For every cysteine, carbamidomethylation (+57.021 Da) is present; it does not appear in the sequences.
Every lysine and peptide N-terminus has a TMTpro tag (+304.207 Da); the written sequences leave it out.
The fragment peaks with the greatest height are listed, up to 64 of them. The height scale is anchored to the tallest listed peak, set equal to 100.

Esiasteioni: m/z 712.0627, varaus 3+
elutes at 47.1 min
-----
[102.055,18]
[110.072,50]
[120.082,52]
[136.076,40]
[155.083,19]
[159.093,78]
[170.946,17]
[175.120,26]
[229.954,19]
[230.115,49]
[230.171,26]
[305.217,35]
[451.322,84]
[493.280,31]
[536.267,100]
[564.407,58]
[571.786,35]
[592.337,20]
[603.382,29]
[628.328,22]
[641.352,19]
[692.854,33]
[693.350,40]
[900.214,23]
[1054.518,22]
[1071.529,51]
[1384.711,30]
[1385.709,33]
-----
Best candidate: RMNYSDAIEWLK
Match probability: 99%
Formula: C84[13C]14H154N20[15N]4O26S; Calculated mass: 2133.1538 Da; Precursor mass error: +5.8 ppm; Cleavages seen: 6 of 11; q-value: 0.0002; Species: Mus musculus; Measured neutral mass: 2133.166 Da
Ions assigned:
| m/z | ion |
|---|---|
| 536.267 | b6^2 |
| 451.322 | y1 |
| 159.093 | W immonium |
| 564.407 | y2 |
| 1071.529 | b6 |
| 136.076 | Y immonium |
| 693.350 | b9^2 13C |
| 571.786 | b7^2 |
| 305.217 | whole tag |
| 692.854 | b9^2 |
| 628.328 | b8^2 |
| 102.055 | E immonium |

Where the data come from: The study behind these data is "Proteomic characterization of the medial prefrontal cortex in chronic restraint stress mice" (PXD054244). In terms of species, the sample is from Mus musculus. Conditions of this sample: material: medial prefrontal cortex. Protease used: trypsin. The mass spectrometer was Orbitrap Fusion Lumos.